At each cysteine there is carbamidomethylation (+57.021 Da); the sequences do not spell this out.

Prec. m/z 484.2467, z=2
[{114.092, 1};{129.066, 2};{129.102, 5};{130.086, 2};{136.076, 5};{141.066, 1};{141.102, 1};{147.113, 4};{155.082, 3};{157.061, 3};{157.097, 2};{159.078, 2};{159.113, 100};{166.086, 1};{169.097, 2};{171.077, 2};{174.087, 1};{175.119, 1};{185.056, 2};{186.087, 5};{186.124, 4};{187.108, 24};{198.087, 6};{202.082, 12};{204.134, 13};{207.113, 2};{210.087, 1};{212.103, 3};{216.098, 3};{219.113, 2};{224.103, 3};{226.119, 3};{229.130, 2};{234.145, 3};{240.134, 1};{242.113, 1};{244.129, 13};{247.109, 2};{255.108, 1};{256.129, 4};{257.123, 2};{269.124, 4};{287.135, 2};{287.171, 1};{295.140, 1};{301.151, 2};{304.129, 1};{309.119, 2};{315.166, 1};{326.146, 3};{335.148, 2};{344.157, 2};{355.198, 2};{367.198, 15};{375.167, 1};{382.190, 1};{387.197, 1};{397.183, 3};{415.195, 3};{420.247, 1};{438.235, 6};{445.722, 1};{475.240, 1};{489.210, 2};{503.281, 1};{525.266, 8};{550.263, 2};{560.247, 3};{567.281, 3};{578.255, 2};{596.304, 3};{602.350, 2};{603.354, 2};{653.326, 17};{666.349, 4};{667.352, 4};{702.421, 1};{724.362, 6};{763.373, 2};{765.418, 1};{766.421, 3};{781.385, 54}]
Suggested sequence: SVGAGASAYGK [near certain, 99%]
Modified residues: none
Formula: C41H66N12O15
Monoisotopic mass: 966.4771 Da
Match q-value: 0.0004
Taxon: Mytilus galloprovincialis
Precursor neutral mass: 966.479 Da
Order not shown by the fragments: S1-V2
Fragment matches:
147.113 y_1
204.134 y_2
367.198 y_3
438.235 y_4
525.266 y_5
596.304 y_6
653.326 y_7
724.362 y_8
781.385 y_9
187.108 b_2
244.129 b_3
315.166 b_4
129.102 y_1-H2O
130.086 y_1-NH3
186.124 y_2-H2O
763.373 y_9-H2O
382.190 y_9-H2O 2+
169.097 b_2-H2O
226.119 b_3-H2O
159.113 a_2
287.171 a_4
475.240 precursor-H2O 2+
129.066 int. GA
141.066 int. AS-H2O
157.097 int. VG
159.078 int. AS
186.087 int. GAG
198.087 int. GAS-H2O
216.098 int. GAS
257.123 int. GAGA
287.135 int. AGAS
136.076 Imm-Y

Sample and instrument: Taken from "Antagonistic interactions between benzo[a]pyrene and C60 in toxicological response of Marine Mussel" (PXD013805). The sample is from Mytilus galloprovincialis. Sample conditions: material: digestive gland. Cleavage enzyme: trypsin. Acquired on LTQ Orbitrap Velos.